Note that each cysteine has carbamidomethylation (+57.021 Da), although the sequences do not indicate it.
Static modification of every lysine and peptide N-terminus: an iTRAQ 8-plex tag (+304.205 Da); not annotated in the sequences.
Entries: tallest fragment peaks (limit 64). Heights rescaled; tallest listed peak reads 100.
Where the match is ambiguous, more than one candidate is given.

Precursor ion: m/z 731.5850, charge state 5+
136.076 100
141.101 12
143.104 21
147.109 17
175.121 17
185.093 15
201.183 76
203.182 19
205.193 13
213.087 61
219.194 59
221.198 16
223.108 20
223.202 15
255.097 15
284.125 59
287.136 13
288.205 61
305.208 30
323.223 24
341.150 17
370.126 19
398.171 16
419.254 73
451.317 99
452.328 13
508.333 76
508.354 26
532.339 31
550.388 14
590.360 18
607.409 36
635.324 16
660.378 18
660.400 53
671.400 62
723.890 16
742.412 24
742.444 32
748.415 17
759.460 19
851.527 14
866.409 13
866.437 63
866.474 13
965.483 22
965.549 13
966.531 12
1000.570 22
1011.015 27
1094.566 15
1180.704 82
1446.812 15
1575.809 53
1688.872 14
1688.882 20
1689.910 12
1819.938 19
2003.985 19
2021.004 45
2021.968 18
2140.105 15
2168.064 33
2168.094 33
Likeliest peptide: ENSLKPQDYEGGTFTVSNLGGPFGVK
Confidence: 0.90
Mods: only the fixed ones; Mass error: -16.9 ppm; Cleavages seen: 7 of 25; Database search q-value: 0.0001; Observed mass: 3652.889 Da; Residues the ladder does not order: E1-S3, P6-G21, P22-F23
Matched peaks: 136.076 imm. Y | 451.317 y1 | 550.388 y2 | 607.409 y3 | 635.324 b3 | 748.415 b4 | 851.527 y5 | 1180.704 b5

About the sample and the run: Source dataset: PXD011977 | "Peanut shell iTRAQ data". This sample is of Arachis hypogaea origin. Sample conditions: run type: fraction series; material: shell; extract: high-pH reversed-phase peptide fraction; itraq channels: mixed treatment conditions. Digestion was done with trypsin. Acquired on TripleTOF 5600.